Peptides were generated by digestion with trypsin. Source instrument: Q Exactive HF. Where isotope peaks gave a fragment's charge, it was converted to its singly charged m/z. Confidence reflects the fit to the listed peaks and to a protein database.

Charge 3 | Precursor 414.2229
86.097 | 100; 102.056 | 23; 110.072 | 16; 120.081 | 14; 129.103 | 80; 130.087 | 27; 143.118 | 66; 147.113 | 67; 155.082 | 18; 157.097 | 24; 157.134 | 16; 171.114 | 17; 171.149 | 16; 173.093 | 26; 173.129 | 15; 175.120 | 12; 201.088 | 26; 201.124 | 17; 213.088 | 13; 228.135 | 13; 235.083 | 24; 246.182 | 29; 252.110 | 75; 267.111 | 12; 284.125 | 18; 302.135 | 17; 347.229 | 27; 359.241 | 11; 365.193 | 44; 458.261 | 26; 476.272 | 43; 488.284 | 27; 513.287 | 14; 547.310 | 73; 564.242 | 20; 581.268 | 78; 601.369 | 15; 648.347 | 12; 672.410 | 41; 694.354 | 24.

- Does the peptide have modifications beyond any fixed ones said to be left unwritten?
  No, nothing to report.

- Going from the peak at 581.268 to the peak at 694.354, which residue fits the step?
  The gap equals 113.086 and corresponds to leucine or isoleucine (L/I), which has a residue mass of 113.084.

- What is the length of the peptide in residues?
  Its length is 11 residues.

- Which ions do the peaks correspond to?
  147.113 → y1
246.182 → y2
347.229 → y3
476.272 → y4
547.310 → y5
252.110 → b2
365.193 → b3
581.268 → b5
694.354 → b6
129.103 → y1-H2O
130.087 → y1-NH3
458.261 → y4-H2O
235.083 → b2-NH3
564.242 → b5-NH3
173.093 → int. AE-CO
173.129 → int. TV-CO
201.088 → int. AE
201.124 → int. TV
284.125 → int. AET-H2O
302.135 → int. AET
86.097 → immonium L/I
102.056 → immonium E
110.072 → immonium H

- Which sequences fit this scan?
  NHLTDLAETVK (0.99)

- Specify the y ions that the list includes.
  y1, y2, y3, y4 and y5.

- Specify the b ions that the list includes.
  b2, b3, b5 and b6.